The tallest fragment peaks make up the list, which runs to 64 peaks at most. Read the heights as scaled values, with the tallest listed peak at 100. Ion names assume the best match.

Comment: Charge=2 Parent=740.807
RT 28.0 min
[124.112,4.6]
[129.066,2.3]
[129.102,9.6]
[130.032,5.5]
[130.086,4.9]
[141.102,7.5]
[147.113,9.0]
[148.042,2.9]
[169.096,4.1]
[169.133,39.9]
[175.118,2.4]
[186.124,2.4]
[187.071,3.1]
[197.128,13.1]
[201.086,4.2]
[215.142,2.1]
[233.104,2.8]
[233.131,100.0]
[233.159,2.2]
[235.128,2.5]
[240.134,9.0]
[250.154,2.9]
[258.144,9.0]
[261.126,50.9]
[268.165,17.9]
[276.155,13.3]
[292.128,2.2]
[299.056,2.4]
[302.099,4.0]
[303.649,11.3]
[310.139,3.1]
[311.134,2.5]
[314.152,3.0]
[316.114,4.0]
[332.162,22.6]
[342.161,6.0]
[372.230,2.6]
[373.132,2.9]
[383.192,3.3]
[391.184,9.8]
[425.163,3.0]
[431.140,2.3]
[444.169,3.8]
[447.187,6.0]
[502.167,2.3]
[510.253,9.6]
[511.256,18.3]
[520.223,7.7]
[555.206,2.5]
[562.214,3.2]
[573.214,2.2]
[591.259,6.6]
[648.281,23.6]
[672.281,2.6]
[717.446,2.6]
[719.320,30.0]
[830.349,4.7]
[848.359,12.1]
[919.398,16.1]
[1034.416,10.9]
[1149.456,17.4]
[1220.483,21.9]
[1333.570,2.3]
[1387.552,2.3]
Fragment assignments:
- 129.066: int(AG)
- 129.102: y1-H2O
- 130.086: y1-NH3
- 147.113: y1
- 187.071: int(AD)
- 197.128: b2-CH4SO
- 201.086: int(AE)
- 233.131: a2
- 258.144: y2-H2O
- 261.126: b2
- 268.165: b3-CH4SO
- 276.155: y2
- 302.099: int(ADD)
- 314.152: b3-H2O
- 316.114: int(DAE)
- 332.162: b3
- 373.132: int(ADDA)
- 383.192: b4-CH4SO
- 391.184: y3
- 431.140: int(DDAE)
- 447.187: b4
- 520.223: y4
- 562.214: b5
- 591.259: y5
- 648.281: y6
- 719.320: y7
- 830.349: y8-H2O
- 848.359: y8
- 919.398: y9
- 1034.416: y10
- 1149.456: y11
- 1220.483: y12
- 1333.570: y13
Best match: M(ox)LADDAEAGAEDEK - very strong, 99%
Elemental formula: C58H93N15O28S
Backbone bonds with an ion: 13 of 13
Taxon: Homo sapiens
Residues whose order the peaks leave open: none

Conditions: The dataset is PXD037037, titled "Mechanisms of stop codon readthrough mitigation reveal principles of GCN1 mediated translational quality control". Organisms in this study: Caenorhabditis elegans and Homo sapiens. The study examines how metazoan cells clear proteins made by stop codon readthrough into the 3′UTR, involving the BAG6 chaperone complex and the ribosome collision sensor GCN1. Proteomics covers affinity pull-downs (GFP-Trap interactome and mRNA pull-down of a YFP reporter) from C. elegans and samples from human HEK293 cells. Proteolytic enzyme: trypsin. These are HCD spectra acquired on Q Exactive HF.